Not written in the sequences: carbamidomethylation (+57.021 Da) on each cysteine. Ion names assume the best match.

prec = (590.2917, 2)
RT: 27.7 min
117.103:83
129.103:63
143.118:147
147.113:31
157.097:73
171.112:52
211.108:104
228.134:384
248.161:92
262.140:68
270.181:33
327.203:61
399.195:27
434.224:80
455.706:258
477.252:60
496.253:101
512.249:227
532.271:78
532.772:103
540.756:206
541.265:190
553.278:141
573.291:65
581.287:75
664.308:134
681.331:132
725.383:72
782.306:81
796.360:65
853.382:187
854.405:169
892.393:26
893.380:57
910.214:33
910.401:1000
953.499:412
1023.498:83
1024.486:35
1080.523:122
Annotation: 147.11 y1 +K, 262.14 y2 +D, 399.20 y3 +H, 496.25 y4 +P, 553.28 y5 +G, 681.33 y6 +Q, 796.36 y7 +D, 853.38 y8 +G, 910.40 y9 +G, 455.71 y9++, 512.25 y10++ +I, 540.76 y11++ +G, 157.10 b2 +VG, 270.18 b3 +I, 327.20 b4 +G, 664.31 y6-NH3, 892.39 y9-H2O, 893.38 y9-NH3, 129.10 a2, 581.29 prec-H2O++, 143.12 internal-GI-CO, 171.11 internal-GI, 228.13 internal-GIG
Leading candidate: VGIGGDQGPHDK
Est. probability: 0.99
Chemical formula: C49H78N16O18 | Cleavages seen: 11 of 11 | Measured neutral mass: 1178.569 Da | Order not shown by the fragments: none

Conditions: Sample from Homo sapiens. Fragmentation was done with HCD.